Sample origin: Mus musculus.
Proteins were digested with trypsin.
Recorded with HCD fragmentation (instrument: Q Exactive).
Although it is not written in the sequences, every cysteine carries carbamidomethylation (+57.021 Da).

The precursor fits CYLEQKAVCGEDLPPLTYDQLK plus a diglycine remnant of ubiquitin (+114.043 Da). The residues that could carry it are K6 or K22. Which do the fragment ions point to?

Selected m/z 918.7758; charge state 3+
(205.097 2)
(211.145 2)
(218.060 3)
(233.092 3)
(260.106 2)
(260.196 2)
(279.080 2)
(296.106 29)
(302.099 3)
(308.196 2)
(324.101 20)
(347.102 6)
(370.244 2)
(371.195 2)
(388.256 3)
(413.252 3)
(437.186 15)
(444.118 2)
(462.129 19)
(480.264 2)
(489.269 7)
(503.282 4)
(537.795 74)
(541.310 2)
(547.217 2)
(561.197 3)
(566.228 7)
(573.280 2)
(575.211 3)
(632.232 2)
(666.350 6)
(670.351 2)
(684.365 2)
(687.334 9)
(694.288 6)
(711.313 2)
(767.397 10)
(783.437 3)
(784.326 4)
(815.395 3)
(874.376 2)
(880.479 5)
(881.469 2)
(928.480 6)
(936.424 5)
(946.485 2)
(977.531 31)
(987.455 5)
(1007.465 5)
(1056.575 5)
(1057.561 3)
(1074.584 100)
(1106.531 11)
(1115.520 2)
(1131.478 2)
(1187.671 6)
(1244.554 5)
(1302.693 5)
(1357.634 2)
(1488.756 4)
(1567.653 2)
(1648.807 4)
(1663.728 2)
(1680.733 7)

There is a fit between y_9++ at 537.795, y_8 at 977.531 and y_9 at 1074.584 and K6, and none between y_9++ at 537.795, y_8 at 977.531 and y_9 at 1074.584 and K22. The modification is assigned to K6: CYLEQK[GG]AVCGEDLPPLTYDQLK.

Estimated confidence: 0.99
Fragment matches:
- y_9, 1074.584
- y_9++, 537.795
- y_8, 977.531
- a_2, 296.106
- b_2, 324.101
- CGED internal, 462.129
- b_3, 437.186
- b_8, 1106.531
- y_6, 767.397
- PPLTYD internal, 687.334
- b_4, 566.228
- y_8++, 489.269
- b_13, 1680.733
- CGE internal, 347.102
- b_5, 694.288
- y_5, 666.350
- y_10, 1187.671
- y_11, 1302.693
- y_9-H2O, 1056.575
- b_7, 1007.465
- y_7, 880.479
- b_6, 936.424
- b_12++, 784.326
- y_13, 1488.756
- y_4, 503.282
- K[GG]AV internal, 413.252
- GED internal, 302.099
- y_3, 388.256
- y_9-NH3, 1057.561
- CG internal, 218.060
- QK[GG]AV internal, 541.310
- b_12, 1567.653
- VC internal, 260.106
- LPP internal, 308.196
- K[GG]AVC internal, 573.280
- LP internal, 211.145
- y_2, 260.196
- LEQ internal, 371.195
- y_3-H2O, 370.244
- y_8-H2O++, 480.264